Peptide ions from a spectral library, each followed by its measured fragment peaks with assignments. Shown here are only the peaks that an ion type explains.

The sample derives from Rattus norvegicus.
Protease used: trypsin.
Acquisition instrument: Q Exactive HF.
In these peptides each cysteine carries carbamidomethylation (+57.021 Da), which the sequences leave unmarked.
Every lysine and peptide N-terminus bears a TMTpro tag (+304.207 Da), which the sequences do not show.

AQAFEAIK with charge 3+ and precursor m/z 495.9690
[922.4940, 11](b6) [851.4575, 20](b5) [764.4843, 7](y4) [746.4783, 3](y4-H2O) [722.4156, 25](b4) [694.4203, 7](a4) [635.4414, 21](y3) [575.3471, 100](b3) [564.4039, 27](y2) [558.3208, 3](b3-NH3)
[547.3523, 9](a3) [504.3101, 49](b2) [451.3198, 80](y1) [376.2515, 19](b1) [348.2564, 3](a1) [348.1554, 3](int. AFE) [305.2144, 8](intact tag) [277.1183, 11](int. FE) [120.0807, 89](immonium F)
Reliability: 0.99

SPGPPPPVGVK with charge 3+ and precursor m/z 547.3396
[997.6368, 24](y7) [900.5835, 100](y6) [837.4783, 11](b6) [803.5308, 82](y5) [740.4259, 72](b5) [712.4313, 11](a5) [706.4783, 21](y4) [643.3731, 32](b4) [607.4101, 60](y3) [550.3885, 14](y2)
[528.3102, 9](b3-H2O) [518.3257, 8](a3) [489.2991, 6](b2) [451.3199, 56](y1) [392.2465, 34](b1) [351.2030, 4](int. PPVG) [305.2145, 20](intact tag) [252.1327, 4](int. PGP) [197.1284, 4](int. PV) [195.1127, 6](int. PP)
[169.1336, 8](int. PV-CO) [167.1178, 5](int. PP-CO) [155.0815, 7](int. PG)
Reliability: 0.99